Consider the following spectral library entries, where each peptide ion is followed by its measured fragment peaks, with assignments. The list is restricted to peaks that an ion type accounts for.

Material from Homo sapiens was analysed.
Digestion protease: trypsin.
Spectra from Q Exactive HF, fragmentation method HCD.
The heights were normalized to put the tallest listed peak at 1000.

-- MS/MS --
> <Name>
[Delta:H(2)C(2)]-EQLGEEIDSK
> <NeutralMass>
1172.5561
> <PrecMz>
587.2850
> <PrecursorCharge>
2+
Ion m/z, rel. int., annotation
128.0702, 361, a1
129.1018, 778, y1-H2O
130.0859, 317, y1-NH3
143.1175, 107, internal-LG-CO
147.1124, 645, y1
156.0649, 86, b1
159.0760, 100, internal-GE-CO
171.1123, 109, internal-LG
187.0707, 517, internal-GE
201.1228, 136, internal-ID-CO
216.1337, 210, y2-H2O
229.1177, 89, internal-ID
234.1442, 941, y2
241.0813, 265, internal-EE-H2O
256.1284, 479, a2
259.0922, 172, internal-EE
266.1130, 209, b2-H2O
284.1235, 1000, b2
298.1028, 97, internal-GEE-H2O
300.1545, 139, internal-LGE
316.1130, 464, internal-GEE
331.1610, 79, y3-H2O
349.1707, 519, y3
397.2066, 85, b3
429.1968, 256, internal-LGEE
437.2029, 71, b4-NH3
462.2546, 209, y4
566.2440, 79, b5-NH3
591.2967, 175, y5
695.2880, 68, b6-NH3
720.3391, 77, y6
759.3471, 76, y7-H2O
777.3600, 458, y7
890.4435, 282, y8
Conf.: 0.90

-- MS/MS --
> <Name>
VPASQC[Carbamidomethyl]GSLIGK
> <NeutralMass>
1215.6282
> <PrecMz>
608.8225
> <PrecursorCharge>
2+
Ion m/z, rel. int., annotation
129.1019, 1000, y1-H2O
130.0860, 240, y1-NH3
147.1124, 402, y1
169.1331, 338, a2
186.1232, 355, y2-H2O
187.1072, 104, y2-NH3
197.1280, 388, b2
204.1338, 835, y2
238.1178, 71, internal-PAS-H2O
240.1340, 88, internal-GSL-H2O
256.1289, 185, internal-PAS
258.1444, 91, internal-GSL
268.1654, 62, b3
287.0804, 86, internal-C[Carbamidomethyl]GS-H2O
305.0907, 97, internal-C[Carbamidomethyl]GS
317.2178, 273, y3
384.1867, 116, internal-PASQ
418.1746, 97, internal-C[Carbamidomethyl]GSL
430.3013, 76, y4
544.2171, 56, internal-PASQC[Carbamidomethyl]
550.2804, 56, y11-H2O++
559.2861, 177, y11++
574.3544, 153, y6
734.3836, 194, y7
769.3269, 56, b8-H2O
845.4170, 80, y8-NH3
949.4741, 333, y9
1020.5103, 287, y10
1117.5597, 66, y11
Conf.: 0.99